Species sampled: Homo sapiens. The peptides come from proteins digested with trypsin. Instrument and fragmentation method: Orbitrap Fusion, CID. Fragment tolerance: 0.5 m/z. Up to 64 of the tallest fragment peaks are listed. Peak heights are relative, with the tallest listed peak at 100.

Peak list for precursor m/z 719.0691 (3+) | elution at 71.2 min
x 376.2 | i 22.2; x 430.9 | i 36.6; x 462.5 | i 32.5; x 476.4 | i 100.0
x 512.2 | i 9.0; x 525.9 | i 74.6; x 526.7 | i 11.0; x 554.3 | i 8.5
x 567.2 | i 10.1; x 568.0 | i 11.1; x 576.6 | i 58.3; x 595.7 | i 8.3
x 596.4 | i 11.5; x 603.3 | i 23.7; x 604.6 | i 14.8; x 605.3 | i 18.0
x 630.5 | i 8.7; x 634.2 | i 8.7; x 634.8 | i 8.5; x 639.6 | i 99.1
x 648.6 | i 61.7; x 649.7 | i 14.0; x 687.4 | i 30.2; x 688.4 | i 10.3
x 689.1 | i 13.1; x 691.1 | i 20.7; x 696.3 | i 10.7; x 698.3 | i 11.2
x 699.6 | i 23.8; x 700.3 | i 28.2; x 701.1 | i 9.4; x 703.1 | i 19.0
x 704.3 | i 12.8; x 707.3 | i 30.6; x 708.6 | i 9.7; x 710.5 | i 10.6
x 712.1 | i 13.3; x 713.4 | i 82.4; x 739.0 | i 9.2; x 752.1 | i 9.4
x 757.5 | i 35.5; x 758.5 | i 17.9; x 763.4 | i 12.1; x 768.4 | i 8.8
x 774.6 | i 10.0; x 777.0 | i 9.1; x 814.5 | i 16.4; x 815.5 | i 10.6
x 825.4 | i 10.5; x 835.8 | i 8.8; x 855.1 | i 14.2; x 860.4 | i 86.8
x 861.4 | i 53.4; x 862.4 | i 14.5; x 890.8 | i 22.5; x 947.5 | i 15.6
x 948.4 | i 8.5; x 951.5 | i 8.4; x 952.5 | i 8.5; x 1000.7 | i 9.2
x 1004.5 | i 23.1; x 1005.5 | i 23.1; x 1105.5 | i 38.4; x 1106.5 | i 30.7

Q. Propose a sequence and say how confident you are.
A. {"[TMT6plex]-VVITDGHVTGSPC[Carbamidomethyl]GGIK[TMT6plex]": "99%"}

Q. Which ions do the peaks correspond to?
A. y1 (376.2); y6^2 (430.9); b7^2 (476.4); b8^2 (525.9); b9^2 or y15^3 (576.6); y4 or y10^2 (603.3); b10^2 (605.3); b11^2 (648.6); y12^2 (700.3); p-H2O^3 (713.4); b5 or y13^2 (757.5); y5 (763.4); b13^2 (777.0); b6 (814.5); b6 isotope (815.5); y6 (860.4); y6 isotope (861.4); y7 (947.5); y7 isotope (948.4); b7 (951.5); y8 (1004.5); y9 (1105.5); y9 isotope (1106.5)

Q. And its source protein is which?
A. Collagen alpha-2(VI) chain (COL6A2, P12110), residues 158 to 174.

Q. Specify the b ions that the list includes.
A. b6, b7, b8, b10, b11 and b13.

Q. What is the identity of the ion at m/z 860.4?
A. m/z 860.4 is identified as y6, representing the last 6 residues (PCGGIK), charge 1+.

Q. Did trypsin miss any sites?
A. The peptide contains none.